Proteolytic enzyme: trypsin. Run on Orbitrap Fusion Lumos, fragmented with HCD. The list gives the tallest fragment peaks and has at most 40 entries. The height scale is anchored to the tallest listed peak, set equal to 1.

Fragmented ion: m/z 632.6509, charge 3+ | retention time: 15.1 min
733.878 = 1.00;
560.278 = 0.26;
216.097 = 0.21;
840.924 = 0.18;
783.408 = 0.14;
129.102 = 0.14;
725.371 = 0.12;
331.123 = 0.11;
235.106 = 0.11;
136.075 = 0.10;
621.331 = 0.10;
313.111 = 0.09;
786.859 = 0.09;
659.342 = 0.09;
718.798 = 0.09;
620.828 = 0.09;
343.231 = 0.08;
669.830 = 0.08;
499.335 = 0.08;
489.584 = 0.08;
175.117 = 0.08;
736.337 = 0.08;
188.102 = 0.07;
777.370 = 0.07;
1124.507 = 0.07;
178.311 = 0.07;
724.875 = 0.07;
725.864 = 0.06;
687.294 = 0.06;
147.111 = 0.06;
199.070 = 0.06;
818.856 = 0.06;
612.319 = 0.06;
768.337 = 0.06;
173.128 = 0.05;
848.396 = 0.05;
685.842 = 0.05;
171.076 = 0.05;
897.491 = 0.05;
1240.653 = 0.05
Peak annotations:
147.111 → y1 +K
343.231 → y3 +PV
499.335 → y4 +R
897.491 → y7 +NFH
1240.653 → y10 +SQQ
620.828 → y10 2+
733.878 → y12 2+ +PE
783.408 → y13 2+ +V
840.924 → y14 2+ +D
216.097 → b2 +NT
331.123 → b3 +D
777.370 → b13 2+
129.102 → y1-H2O
612.319 → y10-NH3 2+
724.875 → y12-H2O 2+
725.371 → y12-NH3 2+
199.070 → b2-NH3
313.111 → b3-H2O
188.102 → a2
621.331 → y10 2+ isotope
Plausible peptides:
1. NTDVPESQQNFHRPVK	99%
Calculated mass: 1894.9286 Da
Error: +1.2 ppm
Matched intensity: 63%
Backbone bonds with an ion: 8 of 15
Precursor neutral mass: 1894.931 Da
Residues the ladder does not order: N1-T2, P5-E6, S7-Q9, N10-H12, P14-V15